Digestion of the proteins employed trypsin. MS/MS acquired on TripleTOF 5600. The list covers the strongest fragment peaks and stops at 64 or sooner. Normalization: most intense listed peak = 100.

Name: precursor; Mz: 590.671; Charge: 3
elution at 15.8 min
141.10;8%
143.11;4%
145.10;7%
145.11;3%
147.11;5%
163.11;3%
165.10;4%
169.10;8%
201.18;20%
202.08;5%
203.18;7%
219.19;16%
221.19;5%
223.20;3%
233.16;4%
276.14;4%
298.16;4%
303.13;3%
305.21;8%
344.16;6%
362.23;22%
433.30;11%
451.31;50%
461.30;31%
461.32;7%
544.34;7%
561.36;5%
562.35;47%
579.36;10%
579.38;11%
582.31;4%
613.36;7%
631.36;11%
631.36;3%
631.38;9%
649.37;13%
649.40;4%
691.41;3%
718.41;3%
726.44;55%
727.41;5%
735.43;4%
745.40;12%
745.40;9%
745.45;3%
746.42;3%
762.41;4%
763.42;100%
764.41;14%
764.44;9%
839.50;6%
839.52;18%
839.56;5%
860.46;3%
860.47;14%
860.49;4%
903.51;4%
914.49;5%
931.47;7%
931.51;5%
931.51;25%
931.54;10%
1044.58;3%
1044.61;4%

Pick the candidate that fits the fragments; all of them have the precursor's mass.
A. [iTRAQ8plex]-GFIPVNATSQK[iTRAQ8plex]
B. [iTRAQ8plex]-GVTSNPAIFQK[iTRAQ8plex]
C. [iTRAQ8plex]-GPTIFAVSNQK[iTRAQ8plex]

Candidate B: [iTRAQ8plex]-GVTSNPAIFQK[iTRAQ8plex].

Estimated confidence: 99%
Fragment matches:
141.10  int(PA-CO)
169.10  int(PA)
305.21  intact tag
362.23  b1
433.30  a2
451.31  y1
461.30  b2
544.34  b3-H2O
562.35  b3
579.38  y2
631.36  b4-H2O
726.44  y3
735.43  a5
745.40  b5-H2O
763.42  b5
839.52  y4
860.47  b6
903.51  a7
914.49  b7-NH3
931.51  b7
1044.61  b8